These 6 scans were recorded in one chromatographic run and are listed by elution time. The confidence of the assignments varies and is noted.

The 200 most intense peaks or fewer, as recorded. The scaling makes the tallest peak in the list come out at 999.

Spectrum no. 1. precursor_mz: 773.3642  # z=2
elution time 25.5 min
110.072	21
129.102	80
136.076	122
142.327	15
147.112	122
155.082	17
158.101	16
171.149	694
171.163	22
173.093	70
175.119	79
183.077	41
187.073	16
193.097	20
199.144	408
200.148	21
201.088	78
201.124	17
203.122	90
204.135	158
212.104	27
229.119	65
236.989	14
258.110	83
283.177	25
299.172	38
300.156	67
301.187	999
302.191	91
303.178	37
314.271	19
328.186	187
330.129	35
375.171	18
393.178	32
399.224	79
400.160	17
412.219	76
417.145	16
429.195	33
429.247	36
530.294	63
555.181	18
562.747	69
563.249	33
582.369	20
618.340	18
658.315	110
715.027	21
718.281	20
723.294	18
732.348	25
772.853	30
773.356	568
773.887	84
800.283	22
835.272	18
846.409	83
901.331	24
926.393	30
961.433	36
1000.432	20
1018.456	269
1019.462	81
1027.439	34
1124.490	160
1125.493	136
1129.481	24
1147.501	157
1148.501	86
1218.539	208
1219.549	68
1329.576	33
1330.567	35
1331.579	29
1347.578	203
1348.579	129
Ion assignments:
y1+ +K	147.112
y2+ +G	204.135
y3+ +P	301.187
y4+ +Q	429.247
y5+ +T	530.294
y7+ +NW(ox)	846.409
y8+ +D	961.433
y9+ +G	1018.456
y10+ +E	1147.501
y11+ +A	1218.539
y12+ +E	1347.578
b2+ +VV	199.144
b3+ +E	328.186
b4+ +A	399.224
y1-H2O+	129.102
y3-H2O+	283.177
y4-NH3+	412.219
y10-H2O+	1129.481
y12-H2O+	1329.576
y12-NH3+	1330.567
a2+	171.149
int(PG)	155.082
int(EA-CO)	173.093
int(EA-H2O)	183.077
int(EG)	187.073
int(EA)	201.088
int(VE-CO)	201.124
int(VE)	229.119
int(AEG)	258.110
int(VEA)	300.156
int(EAE)	330.129
int(VEAE)	429.195
b2+ M+1	200.148
y3+ M+1	302.191
y9+ M+1	1019.462
y10+ M+1	1148.501
y11+ M+1	1219.549
y12-NH3+ M+1	1331.579
y12+ M+1	1348.579
Suggested sequence: VVEAEGDNW(ox)TQPGK (more likely than not)

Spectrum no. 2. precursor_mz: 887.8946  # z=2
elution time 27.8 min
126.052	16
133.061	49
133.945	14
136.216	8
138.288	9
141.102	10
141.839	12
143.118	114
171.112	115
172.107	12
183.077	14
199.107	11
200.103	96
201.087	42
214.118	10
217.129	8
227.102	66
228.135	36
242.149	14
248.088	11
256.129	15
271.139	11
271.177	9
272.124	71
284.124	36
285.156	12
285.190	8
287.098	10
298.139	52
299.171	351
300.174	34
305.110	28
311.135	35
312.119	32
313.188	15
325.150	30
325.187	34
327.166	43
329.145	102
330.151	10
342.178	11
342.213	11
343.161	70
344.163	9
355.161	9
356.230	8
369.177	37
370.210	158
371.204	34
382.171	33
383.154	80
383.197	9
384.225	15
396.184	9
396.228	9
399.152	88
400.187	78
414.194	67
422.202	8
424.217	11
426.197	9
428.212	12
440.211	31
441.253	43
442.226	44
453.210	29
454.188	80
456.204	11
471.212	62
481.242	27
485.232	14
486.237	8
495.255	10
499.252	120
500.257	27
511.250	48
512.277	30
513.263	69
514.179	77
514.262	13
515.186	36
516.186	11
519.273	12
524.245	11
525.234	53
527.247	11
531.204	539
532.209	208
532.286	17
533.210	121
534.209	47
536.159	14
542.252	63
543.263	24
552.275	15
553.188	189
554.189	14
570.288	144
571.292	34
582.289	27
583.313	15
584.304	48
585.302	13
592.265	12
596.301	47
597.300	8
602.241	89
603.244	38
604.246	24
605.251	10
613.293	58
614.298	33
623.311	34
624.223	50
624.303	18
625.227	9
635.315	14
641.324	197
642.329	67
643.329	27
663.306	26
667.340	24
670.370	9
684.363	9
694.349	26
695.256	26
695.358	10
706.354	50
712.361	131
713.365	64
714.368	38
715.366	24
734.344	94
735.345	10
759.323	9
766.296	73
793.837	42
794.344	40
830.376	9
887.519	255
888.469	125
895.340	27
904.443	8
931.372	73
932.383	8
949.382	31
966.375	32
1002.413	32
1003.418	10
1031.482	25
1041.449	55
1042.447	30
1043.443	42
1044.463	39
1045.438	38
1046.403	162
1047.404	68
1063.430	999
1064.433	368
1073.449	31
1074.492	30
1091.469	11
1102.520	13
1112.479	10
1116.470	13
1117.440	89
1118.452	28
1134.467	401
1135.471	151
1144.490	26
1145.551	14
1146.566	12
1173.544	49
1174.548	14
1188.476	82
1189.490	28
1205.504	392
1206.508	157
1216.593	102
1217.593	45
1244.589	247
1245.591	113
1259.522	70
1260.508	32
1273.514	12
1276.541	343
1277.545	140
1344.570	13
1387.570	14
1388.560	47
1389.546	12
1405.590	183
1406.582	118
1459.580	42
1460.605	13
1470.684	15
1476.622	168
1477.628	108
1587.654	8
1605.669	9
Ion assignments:
y1+ +N	133.061
y2+ +D	248.088
y3+ +G	305.110
y5+ +PE	531.204
y6+ +A	602.241
y9+ +E(na)AA	895.340
y10+ +A	966.375
y11+ +P	1063.430
y12+ +A	1134.467
y13+ +A	1205.504
y14+ +A	1276.541
y15+ +E	1405.590
y16+ +A	1476.622
b2+ +AV	171.112
b3+ +Q	299.171
b4+ +A	370.210
b5+ +E	499.252
b6+ +A	570.288
b7+ +A	641.324
b8+ +A	712.361
b11+ +PAE(na)	1031.482
b12+ +A	1102.520
b13+ +A	1173.544
b14+ +A	1244.589
b16+ +PE	1470.684
y3-H2O+	287.098
y5-NH3+	514.179
y11-NH3+	1046.403
y12-NH3+	1117.440
y13-NH3+	1188.476
y14-NH3+	1259.522
y15-H2O+	1387.570
y15-NH3+	1388.560
y17-NH3+	1587.654
b5-H2O+	481.242
b6-H2O+	552.275
b7-H2O+	623.311
b7-NH3+	624.303
b8-H2O+	694.349
a2+	143.118
a3+	271.177
a4+	342.213
a8+	684.363
a13+	1145.551
a14+	1216.593
int(QA-CO)	172.107
int(AE-H2O)	183.077
int(PE-CO)	199.107
int(QA)	200.103
int(AE)	201.087
int(AAA)	214.118
int(PE)	227.102
int(VQ)	228.135
int(AEA)	272.124
int(PEG)	284.124
int(APE)	298.139
int(QAE-H2O)	311.135
int(QAE)	329.145
int(AEAA)	343.161
int(APEG)	355.161
int(AAPE)	369.177
int(PEGD)	399.152
int(VQAE)	428.212
b3+ M+1	300.174
int(QAE) M+1	330.151
int(AEAA) M+1	344.163
b5+ M+1	500.257
y5-NH3+ M+1	515.186
y5-NH3+ M+2	516.186
y5+ M+1	532.209
y5+ M+2	533.210
y5+ M+3	534.209
b6+ M+1	571.292
y6+ M+1	603.244
y6+ M+2	604.246
y6+ M+3	605.251
b7+ M+1	642.329
b7+ M+2	643.329
b8-H2O+ M+1	695.358
b8+ M+1	713.365
b8+ M+2	714.368
b8+ M+3	715.366
y11-NH3+ M+1	1047.404
y11+ M+1	1064.433
y12-NH3+ M+1	1118.452
y12+ M+1	1135.471
b13+ M+1	1174.548
y13+ M+1	1206.508
a14+ M+1	1217.593
b14+ M+1	1245.591
y14+ M+1	1277.545
y16+ M+1	1477.628
Suggested sequence: AVQAEAAAPAEAAAPEGDN and a sodium ion in place of a proton (+21.982 Da), position not fixed by the fragments (highly likely)

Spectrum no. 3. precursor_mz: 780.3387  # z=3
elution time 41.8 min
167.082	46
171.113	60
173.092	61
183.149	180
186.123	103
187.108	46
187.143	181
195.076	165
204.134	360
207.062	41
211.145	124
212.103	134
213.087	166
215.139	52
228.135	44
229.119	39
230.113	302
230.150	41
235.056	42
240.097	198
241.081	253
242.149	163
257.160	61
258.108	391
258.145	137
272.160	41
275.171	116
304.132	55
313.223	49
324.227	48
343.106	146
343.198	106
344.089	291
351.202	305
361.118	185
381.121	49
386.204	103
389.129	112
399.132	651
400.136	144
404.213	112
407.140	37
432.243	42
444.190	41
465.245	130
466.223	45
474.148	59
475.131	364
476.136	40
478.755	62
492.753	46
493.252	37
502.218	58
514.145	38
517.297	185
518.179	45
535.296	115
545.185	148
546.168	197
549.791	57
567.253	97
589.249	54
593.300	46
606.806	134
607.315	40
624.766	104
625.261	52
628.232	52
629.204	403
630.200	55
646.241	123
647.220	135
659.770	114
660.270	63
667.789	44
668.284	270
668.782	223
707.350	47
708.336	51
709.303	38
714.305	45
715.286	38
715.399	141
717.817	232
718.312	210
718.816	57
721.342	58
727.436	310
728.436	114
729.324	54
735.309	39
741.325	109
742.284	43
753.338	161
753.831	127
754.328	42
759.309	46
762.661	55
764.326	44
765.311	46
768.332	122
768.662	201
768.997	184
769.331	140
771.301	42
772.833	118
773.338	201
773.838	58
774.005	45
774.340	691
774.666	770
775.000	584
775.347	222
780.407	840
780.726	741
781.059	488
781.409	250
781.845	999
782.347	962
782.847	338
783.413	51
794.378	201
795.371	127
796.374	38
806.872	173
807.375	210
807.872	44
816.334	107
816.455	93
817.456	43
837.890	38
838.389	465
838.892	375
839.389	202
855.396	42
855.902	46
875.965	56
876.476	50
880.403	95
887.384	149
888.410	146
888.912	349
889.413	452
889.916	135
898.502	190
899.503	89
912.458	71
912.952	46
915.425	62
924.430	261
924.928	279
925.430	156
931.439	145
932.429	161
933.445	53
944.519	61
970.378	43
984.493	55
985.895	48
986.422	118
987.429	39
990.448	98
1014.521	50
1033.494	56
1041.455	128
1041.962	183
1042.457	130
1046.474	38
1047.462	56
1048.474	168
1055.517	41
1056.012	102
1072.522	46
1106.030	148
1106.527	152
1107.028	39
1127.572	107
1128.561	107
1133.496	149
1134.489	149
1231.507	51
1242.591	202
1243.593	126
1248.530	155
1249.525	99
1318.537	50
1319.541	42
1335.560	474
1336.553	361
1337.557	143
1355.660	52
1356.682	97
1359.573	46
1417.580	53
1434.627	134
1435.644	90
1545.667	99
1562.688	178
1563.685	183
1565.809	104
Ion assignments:
y2+ +GK	204.134
y3+ +F	351.202
y4+ +N	465.245
y5+ +Q	593.300
y6+ +N	707.350
y7+ +S	794.378
y8+ +H	931.439
y8++	466.223
y9+ +D	1046.474
y10+ +S	1133.496
y10++	567.253
y11+ +N[+0.9840]	1248.530
y11++	624.766
y12+ +S	1335.560
y12++	668.284
y13+ +V	1434.627
y13++	717.817
y14++ +A	753.338
y15+ +G	1562.688
y16++ +I	838.389
y17++ +T	888.912
y18++ +A	924.430
y20++ +CM	1041.455
b2+ +QE	258.108
b3+ +C	361.118
y2-H2O+	186.123
y2-NH3+	187.108
y11-NH3+	1231.507
y12-NH3+	1318.537
y12-NH3++	659.770
y13-NH3++	709.303
y15-NH3+	1545.667
y15-NH3++	773.338
y17-NH3++	880.403
y18-H2O++	915.425
b2-H2O+	240.097
b2-NH3+	241.081
b3-H2O+	343.106
b3-NH3+	344.089
b4-H2O+	474.148
b4-NH3+	475.131
b5-H2O+	545.185
b5-NH3+	546.168
b6-NH3+	647.220
b8-H2O+	816.334
b9-H2O+	887.384
b19-H2O++	985.895
a2+	230.113
p-H2O+++	774.340
int(IG)	171.113
int(AT)	173.092
int(TI-CO)	187.143
int(CM-CO)	207.062
int(TI)	215.139
int(GAV)	228.135
int(CM)	235.056
int(IGA)	242.149
int(AVS)	258.145
int(TIG)	272.160
int(MAT)	304.132
int(ATIG)	343.198
int(CMAT)	407.140
b4-NH3+ M+1	476.136
y12-NH3++ M+1	660.270
y12++ M+1	668.782
y15-NH3++ M+1	773.838
y16++ M+1	838.892
y16++ M+2	839.389
y17++ M+1	889.413
y17++ M+2	889.916
y18++ M+1	924.928
y18++ M+2	925.430
y20++ M+1	1041.962
y20++ M+2	1042.457
y11+ M+1	1249.525
y12-NH3+ M+1	1319.541
y12+ M+1	1336.553
y12+ M+2	1337.557
y15+ M+1	1563.685
Suggested sequence: QECMATIGAVSN[+0.9840]SDHSNQNFGK (highly likely)

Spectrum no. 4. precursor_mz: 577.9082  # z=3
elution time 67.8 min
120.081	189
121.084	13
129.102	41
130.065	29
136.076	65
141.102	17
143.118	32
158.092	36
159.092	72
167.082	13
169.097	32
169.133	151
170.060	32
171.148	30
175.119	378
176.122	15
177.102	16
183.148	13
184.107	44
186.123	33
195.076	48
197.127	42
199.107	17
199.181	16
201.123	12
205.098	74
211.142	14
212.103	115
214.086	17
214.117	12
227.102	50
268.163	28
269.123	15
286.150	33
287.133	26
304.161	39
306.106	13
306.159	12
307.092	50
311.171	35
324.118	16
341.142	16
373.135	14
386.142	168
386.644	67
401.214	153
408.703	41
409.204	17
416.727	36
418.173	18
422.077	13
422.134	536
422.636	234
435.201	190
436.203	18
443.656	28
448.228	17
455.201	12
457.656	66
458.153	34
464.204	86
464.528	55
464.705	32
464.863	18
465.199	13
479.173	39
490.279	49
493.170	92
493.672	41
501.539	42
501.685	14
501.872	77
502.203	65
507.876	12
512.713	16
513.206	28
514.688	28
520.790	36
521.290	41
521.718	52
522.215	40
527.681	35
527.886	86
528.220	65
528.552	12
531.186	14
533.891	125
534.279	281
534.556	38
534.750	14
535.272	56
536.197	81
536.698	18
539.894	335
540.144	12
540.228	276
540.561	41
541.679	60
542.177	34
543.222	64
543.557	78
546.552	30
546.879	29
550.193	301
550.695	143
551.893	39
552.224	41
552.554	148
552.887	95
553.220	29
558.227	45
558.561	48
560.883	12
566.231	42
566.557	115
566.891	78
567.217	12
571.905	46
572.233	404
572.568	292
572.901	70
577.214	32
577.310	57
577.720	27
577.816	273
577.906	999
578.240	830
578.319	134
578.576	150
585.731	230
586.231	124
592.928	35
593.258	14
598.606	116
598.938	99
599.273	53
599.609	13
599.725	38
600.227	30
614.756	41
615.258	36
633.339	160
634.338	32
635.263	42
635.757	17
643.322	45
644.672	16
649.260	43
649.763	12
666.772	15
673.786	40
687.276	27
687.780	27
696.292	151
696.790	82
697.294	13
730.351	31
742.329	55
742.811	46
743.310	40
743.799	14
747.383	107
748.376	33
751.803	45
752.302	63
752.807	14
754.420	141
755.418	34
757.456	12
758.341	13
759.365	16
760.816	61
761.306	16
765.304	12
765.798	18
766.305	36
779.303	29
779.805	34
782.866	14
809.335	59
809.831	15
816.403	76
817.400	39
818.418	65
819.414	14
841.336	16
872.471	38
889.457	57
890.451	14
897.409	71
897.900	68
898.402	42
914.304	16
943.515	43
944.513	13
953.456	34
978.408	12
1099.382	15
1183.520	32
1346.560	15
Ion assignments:
y1+ +R	175.119
y2+ +E	304.161
y3+ +M	435.201
y5+ +VV	633.339
y6+ +N	747.383
y7+ +A	818.418
y8+ +A	889.457
y9++ +D(ca)	521.718
y10++ +W	614.756
y11++ +Y	696.292
y11+++	464.528
y12++ +E	760.816
y13++ +P	809.335
y13+++	539.894
b2+ +NP	212.103
b3+ +E	341.142
b7+	914.304
b9+ +AN	1099.382
y1-NH3+	158.092
y2-H2O+	286.150
y2-NH3+	287.133
y3-NH3+	418.173
y6-NH3+	730.351
y9-H2O++	512.713
y9-NH3++	513.206
y12-H2O++	751.803
y12-NH3++	752.302
b2-NH3+	195.076
b3-NH3+	324.118
a2+	184.107
p-H2O+++	571.905
p-NH3+++	572.233
p+++	577.906
Imm-Y	136.076
Imm-W	159.092
y1+ M+1	176.122
y3+ M+1	436.203
y11+++ M+1	464.863
y11+++ M+2	465.199
y9++ M+1	522.215
y13+++ M+1	540.228
y13+++ M+2	540.561
p-NH3+++ M+1	572.568
p-NH3+++ M+2	572.901
p+++ M+1	578.240
p+++ M+2	578.576
y10++ M+1	615.258
y5+ M+1	634.338
y11++ M+1	696.790
y11++ M+2	697.294
y12-NH3++ M+1	752.807
y13++ M+1	809.831
y7+ M+1	819.414
Suggested sequence: NPEYWDAANVVMER plus a calcium ion in place of two protons (+37.947 Da), site not determined (highly likely)

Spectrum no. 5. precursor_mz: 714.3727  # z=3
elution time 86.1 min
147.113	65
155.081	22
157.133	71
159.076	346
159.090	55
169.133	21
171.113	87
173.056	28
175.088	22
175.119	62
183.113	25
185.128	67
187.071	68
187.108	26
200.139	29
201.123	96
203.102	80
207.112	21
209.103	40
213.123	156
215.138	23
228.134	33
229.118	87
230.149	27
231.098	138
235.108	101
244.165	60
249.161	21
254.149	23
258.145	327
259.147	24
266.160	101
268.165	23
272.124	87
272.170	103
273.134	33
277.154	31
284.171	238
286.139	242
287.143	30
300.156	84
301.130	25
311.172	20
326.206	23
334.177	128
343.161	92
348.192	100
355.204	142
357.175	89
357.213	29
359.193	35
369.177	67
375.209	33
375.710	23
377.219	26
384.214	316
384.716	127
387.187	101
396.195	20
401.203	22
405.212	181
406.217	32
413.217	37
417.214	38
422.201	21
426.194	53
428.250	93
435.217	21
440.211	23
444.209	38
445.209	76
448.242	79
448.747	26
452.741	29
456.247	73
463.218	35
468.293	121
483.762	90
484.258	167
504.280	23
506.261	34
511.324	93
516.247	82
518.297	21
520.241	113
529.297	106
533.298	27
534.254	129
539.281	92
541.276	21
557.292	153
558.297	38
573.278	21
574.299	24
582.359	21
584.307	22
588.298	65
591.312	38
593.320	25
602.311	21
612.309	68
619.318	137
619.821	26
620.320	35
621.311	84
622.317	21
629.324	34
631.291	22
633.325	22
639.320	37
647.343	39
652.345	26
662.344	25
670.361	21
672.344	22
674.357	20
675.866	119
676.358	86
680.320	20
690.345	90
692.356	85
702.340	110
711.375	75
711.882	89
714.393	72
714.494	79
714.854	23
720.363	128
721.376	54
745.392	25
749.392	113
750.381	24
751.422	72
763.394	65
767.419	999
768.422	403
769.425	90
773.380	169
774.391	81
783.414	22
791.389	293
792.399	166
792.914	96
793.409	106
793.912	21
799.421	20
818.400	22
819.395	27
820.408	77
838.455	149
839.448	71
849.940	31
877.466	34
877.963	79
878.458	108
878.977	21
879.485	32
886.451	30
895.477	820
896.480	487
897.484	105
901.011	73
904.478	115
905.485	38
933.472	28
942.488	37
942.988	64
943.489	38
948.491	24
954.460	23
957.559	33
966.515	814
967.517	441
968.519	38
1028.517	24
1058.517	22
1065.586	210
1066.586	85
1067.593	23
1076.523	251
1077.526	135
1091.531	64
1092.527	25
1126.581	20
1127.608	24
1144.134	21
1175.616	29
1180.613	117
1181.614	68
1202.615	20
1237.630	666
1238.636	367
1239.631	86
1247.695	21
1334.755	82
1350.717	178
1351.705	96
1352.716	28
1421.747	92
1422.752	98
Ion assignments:
y1+ +K	147.113
y2+ +H	284.171
y3+ +A	355.204
y4+ +L	468.293
y5+ +W(ox)	670.361
y6+ +P	767.419
y6++	384.214
y7+ +A	838.455
y8+ +G	895.477
y8++	448.242
y9+ +A	966.515
y9++	483.762
y10+ +V	1065.586
y10++	533.298
y11+ +D	1180.613
y12+ +G	1237.630
y12++	619.318
y13+ +I	1350.717
y13++	675.866
y14+ +A	1421.747
y14++	711.375
y15++ +Y	792.914
y17++ +GL	877.963
y18++ +E	942.488
b2+ +TG	159.076
b3+ +V	258.145
b4+ +E	387.187
b5+ +G	444.209
b6+ +L	557.292
b7+ +Y	720.363
b8+ +A	791.389
b9+ +I	904.478
b11+ +GD	1076.523
y2-H2O+	266.160
y8-NH3+	878.458
y18-H2O++	933.472
b4-H2O+	369.177
b5-H2O+	426.194
b6-H2O+	539.281
b7-H2O+	702.340
b8-H2O+	773.380
b11-H2O+	1058.517
a3+	230.149
a4+	359.193
a6+	529.297
a7+	692.356
a8+	763.394
int(AI-CO)	157.133
int(GL)	171.113
int(GD)	173.056
int(AI)	185.128
int(EG)	187.071
int(VE-CO)	201.123
int(YA-CO)	207.112
int(AH)	209.103
int(VAG)	228.134
int(VE)	229.118
int(YA)	235.108
int(LY-CO)	249.161
int(GDV)	272.124
int(LY)	277.154
int(GVE)	286.139
int(EGL)	300.156
int(GLY)	334.177
int(GVEG)	343.161
int(LYA)	348.192
int(AIGD)	357.175
int(GLYA)	405.212
int(PW(ox)L)	413.217
int(EGLY)	463.218
int(APW(ox)L)	484.258
int(PW(ox)LAH)	621.311
Imm-W	159.090
b3+ M+1	259.147
int(GVE) M+1	287.143
y6++ M+1	384.716
int(GLYA) M+1	406.217
y8++ M+1	448.747
b6+ M+1	558.297
y12++ M+1	619.821
y12++ M+2	620.320
int(PW(ox)LAH) M+1	622.317
y14++ M+1	711.882
y6+ M+1	768.422
y6+ M+2	769.425
b8+ M+1	792.399
y15++ M+1	793.409
y15++ M+2	793.912
y8+ M+1	896.480
y8+ M+2	897.484
b9+ M+1	905.485
y18++ M+1	942.988
y18++ M+2	943.489
y9+ M+1	967.517
y9+ M+2	968.519
y10+ M+1	1066.586
y10+ M+2	1067.593
b11+ M+1	1077.526
y11+ M+1	1181.614
y12+ M+1	1238.636
y12+ M+2	1239.631
y14+ M+1	1422.752
Suggested sequence: TGVEGLYAIGDVAGAPW(ox)LAHK (more likely than not) / TGVEGLYAIGDVAGAP(ox)WLAHK (less likely)
Same sequence; the site is what is uncertain.

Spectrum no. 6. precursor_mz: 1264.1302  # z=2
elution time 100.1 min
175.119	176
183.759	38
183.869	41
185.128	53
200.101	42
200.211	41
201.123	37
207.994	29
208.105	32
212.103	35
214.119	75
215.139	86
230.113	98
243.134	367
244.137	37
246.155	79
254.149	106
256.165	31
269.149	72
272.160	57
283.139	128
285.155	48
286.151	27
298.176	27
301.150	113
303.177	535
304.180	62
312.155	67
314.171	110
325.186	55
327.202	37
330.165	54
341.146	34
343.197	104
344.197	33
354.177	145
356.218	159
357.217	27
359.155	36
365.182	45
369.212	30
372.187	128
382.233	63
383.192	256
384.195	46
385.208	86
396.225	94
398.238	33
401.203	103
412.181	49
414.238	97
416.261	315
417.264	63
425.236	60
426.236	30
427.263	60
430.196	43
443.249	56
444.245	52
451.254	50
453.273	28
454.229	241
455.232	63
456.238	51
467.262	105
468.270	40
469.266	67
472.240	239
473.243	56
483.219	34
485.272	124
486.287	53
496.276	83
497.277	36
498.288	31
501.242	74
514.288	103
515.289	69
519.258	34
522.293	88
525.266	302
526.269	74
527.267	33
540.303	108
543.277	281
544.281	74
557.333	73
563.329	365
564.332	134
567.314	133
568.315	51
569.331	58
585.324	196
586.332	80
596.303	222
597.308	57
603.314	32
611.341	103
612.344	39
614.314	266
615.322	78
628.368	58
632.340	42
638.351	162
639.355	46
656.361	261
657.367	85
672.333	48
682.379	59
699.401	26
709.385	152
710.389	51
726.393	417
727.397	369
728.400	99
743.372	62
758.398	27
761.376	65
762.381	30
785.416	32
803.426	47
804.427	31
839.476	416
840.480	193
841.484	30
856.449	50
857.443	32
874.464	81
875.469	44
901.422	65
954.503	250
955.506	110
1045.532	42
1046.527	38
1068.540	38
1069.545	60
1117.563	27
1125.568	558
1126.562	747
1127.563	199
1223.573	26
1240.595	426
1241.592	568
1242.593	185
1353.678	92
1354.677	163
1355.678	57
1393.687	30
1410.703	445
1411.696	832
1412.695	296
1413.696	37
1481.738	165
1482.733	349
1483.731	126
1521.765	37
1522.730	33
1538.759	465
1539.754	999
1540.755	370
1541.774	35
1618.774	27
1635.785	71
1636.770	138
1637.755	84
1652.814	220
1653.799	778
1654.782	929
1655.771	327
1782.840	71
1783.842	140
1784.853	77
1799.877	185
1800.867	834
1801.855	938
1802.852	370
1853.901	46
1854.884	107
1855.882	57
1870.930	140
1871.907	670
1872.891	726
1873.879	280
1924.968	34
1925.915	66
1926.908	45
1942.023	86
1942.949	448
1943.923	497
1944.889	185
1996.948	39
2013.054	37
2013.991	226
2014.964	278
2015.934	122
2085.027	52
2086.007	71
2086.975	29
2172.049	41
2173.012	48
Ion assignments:
y1+ +R	175.119
y2+ +A	246.155
y3+ +G	303.177
y4+ +L	416.261
y5+ +F	563.329
y6+ +Y	726.393
y7+ +I	839.476
y8+ +D	954.503
y9+ +N	1068.540
y10+ +G	1125.568
y11+ +D	1240.595
y12+ +I	1353.678
y13+ +G	1410.703
y14+ +A	1481.738
y15+ +G	1538.759
y16+ +N(deam)	1653.799
y17+ +F	1800.867
y18+ +A	1871.907
y22+	2172.049
b2+ +LE	243.134
b3+ +L	356.218
b4+ +S	443.249
b5+ +A	514.288
b6+ +A	585.324
b7+ +A	656.361
b9+ +AF	874.464
y3-NH3+	286.151
y11-NH3+	1223.573
y15-NH3++	761.376
y16-H2O+	1635.785
y16-NH3+	1636.770
y17-H2O+	1782.840
y19-NH3+	1925.915
y20-NH3+	1996.948
b4-H2O+	425.236
b5-H2O+	496.276
b6-H2O+	567.314
b7-H2O+	638.351
b8-H2O+	709.385
b9-H2O+	856.449
b19-H2O+	1783.842
a2+	215.139
a6+	557.333
a7+	628.368
int(LS)	201.123
int(SAA-H2O)	212.103
int(AAA)	214.119
int(SAA)	230.113
int(LSA-H2O)	254.149
int(LSA)	272.160
int(AAAA)	285.155
int(SAAA)	301.150
int(ELS-H2O)	312.155
int(ELS)	330.165
int(LSAA)	343.197
int(ELSA)	401.203
b2+ M+1	244.137
y3+ M+1	304.180
int(LSAA) M+1	344.197
y4+ M+1	417.264
b4-H2O+ M+1	426.236
b5-H2O+ M+1	497.277
b5+ M+1	515.289
y5+ M+1	564.332
b6-H2O+ M+1	568.315
b6+ M+1	586.332
b7-H2O+ M+1	639.355
b7+ M+1	657.367
b8-H2O+ M+1	710.389
y6+ M+1	727.397
y6+ M+2	728.400
y7+ M+1	840.480
y7+ M+2	841.484
b9+ M+1	875.469
y8+ M+1	955.506
y10+ M+1	1126.562
y10+ M+2	1127.563
y11+ M+1	1241.592
y11+ M+2	1242.593
b19-H2O+ M+1	1784.853
y19-NH3+ M+1	1926.908
Suggested sequence: LELSAAAAFN(deam)GAGIDGNDIYFLGAR (almost certain)

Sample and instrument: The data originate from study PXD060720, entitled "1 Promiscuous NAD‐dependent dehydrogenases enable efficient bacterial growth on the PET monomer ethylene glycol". Origin (species): Paracoccus denitrificans SD1. Protease used: trypsin. Instrument used: Orbitrap Exploris 480. Fragmentation used: HCD.